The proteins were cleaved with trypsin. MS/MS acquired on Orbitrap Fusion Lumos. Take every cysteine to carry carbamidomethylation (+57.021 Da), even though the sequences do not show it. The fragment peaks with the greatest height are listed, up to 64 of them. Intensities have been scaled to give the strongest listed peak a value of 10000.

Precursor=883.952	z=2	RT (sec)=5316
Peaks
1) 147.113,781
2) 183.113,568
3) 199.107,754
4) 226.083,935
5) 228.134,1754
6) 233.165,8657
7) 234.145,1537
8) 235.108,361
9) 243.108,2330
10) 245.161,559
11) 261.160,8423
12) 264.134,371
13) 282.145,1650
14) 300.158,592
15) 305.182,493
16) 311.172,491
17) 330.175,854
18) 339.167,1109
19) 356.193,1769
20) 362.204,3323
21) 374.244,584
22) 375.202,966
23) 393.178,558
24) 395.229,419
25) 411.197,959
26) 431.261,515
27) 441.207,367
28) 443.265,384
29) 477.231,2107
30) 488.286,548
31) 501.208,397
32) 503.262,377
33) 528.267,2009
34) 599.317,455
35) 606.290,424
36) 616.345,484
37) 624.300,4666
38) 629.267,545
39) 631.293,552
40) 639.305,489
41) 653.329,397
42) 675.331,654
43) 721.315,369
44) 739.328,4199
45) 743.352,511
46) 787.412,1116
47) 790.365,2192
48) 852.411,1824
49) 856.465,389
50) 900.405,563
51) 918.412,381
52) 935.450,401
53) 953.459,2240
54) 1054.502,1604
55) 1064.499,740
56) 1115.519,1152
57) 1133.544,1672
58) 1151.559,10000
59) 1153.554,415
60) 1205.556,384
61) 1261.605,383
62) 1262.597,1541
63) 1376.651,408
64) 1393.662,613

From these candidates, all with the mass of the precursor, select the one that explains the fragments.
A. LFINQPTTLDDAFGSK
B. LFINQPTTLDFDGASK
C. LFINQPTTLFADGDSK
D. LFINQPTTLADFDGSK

The answer is B, LFINQPTTLDFDGASK. Number of matched b and y ions: 14 for A, 16 for B, 13 for C and 13 for D.

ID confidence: 99%
Matched peaks:
y1: 147.113
y2: 234.145
y3: 305.182
y4: 362.204
y5: 477.231
y6: 624.300
y7: 739.328
y8: 852.411
y9: 953.459
y10: 1054.502
y11: 1151.559
y13: 1393.662
b2: 261.160
b3: 374.244
b4: 488.286
b5: 616.345
y6-H2O: 606.290
y7-H2O: 721.315
y9-H2O: 935.450
y11-H2O: 1133.544
y12-H2O: 1261.605
y12-NH3: 1262.597
b5-NH3: 599.317
a2: 233.165
int(PT): 199.107
int(IN): 228.134
int(NQ): 243.108
int(PTT-H2O): 282.145
int(PTT): 300.158
int(INQ): 356.193
int(FIN): 375.202
int(NQPT): 441.207
int(FINQ): 503.262
int(PTTLD): 528.267
int(PTTLDF): 675.331